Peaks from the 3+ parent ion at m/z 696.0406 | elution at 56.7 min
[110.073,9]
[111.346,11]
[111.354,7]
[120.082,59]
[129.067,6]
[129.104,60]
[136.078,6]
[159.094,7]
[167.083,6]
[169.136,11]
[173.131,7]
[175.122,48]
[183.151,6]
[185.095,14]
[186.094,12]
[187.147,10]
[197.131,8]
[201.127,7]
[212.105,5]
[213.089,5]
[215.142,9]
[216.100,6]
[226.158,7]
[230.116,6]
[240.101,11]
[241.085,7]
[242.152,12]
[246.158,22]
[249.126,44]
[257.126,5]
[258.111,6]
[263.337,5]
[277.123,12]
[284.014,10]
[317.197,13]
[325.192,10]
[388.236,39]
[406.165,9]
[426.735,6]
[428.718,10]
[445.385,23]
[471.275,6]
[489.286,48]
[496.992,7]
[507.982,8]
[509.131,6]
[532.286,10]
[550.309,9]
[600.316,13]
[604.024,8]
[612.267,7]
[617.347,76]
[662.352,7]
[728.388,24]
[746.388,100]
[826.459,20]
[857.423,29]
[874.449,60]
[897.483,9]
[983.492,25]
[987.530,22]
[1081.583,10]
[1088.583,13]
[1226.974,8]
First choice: KSPVQASQATTLQEQTAAAR [confident]
Monoisotopic mass: 2085.0814 Da
Share of listed intensity explained: 62%
Bonds covered: 12 of 19
Stretches of unproven order: K1-Q8
Fragment annotation: 167.08: internal SP-H2O, 169.14: internal PV-CO, 175.12: y1+, 185.10: internal SP, 187.15: internal TL-CO, 197.13: internal PV, 212.11: internal QT-H2O, 215.14: internal TL, 216.10: internal SQ, 230.12: internal QT, 240.10: internal QE-H2O, 242.15: internal LQ, 246.16: y2+, 258.11: internal QE, 317.20: y3+, 325.19: internal PVQ, 388.24: y4+, 428.72: y8-H2O++, 471.28: y5-H2O+, 489.29: y5+, 600.32: y6-NH3+, 617.35: y6+, 662.35: b13-NH3++, 728.39: y7-H2O+, 746.39: y7+, 826.46: b8+, 857.42: y8-NH3+, 874.45: y8+, 897.48: b9+, 987.53: y9+, 1081.58: b11-H2O+, 1088.58: y10+

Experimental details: The sample is from Homo sapiens. Fragmentation = HCD.